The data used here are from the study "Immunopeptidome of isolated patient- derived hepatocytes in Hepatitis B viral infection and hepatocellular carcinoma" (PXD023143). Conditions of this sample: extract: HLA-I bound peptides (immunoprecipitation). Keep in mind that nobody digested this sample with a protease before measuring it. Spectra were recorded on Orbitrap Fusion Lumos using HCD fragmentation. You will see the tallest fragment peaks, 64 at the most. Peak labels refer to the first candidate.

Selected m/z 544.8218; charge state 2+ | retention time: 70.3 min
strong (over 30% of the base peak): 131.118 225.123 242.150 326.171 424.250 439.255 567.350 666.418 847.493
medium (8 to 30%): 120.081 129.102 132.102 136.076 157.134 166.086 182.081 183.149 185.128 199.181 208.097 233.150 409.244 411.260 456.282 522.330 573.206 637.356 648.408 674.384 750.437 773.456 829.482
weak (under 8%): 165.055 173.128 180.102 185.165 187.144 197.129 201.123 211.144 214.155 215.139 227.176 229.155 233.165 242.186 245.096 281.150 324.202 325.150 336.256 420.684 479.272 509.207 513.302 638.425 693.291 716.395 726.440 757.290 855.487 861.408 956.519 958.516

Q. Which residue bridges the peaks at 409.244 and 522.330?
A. Gap of 113.086 observed, consistent with residue mass 113.084 for leucine or isoleucine (L/I).

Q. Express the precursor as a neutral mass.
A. 1087.629 Da, found by subtracting 1.00728 from the m/z and multiplying the difference by 2.

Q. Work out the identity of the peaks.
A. y1 +Y = 182.08, y2 +V = 281.15, y3 +K = 409.24, y4 +I = 522.33, y5 +D = 637.36, y6 +L = 750.44, y7 +P = 847.49, y7^2+ = 424.25, b2 +LQ = 242.15, y7-18 = 829.48, y8-17 = 958.52, y8-18^2+ = 479.27, b2-17 = 225.12, a2 = 214.16, int(PLD) = 326.17, int(PLDI) = 439.26, int(DIKV) = 456.28, int(PLDIK) = 567.35, int(PLDIKV) = 666.42, imm. Y = 136.08

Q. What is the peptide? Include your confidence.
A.
1. LQPLDIKVY 0.99

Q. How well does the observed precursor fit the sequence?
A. Error in ppm: +1.2 (calculated m/z 544.8211).

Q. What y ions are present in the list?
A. y1, y2, y3, y4, y5, y6 and y7.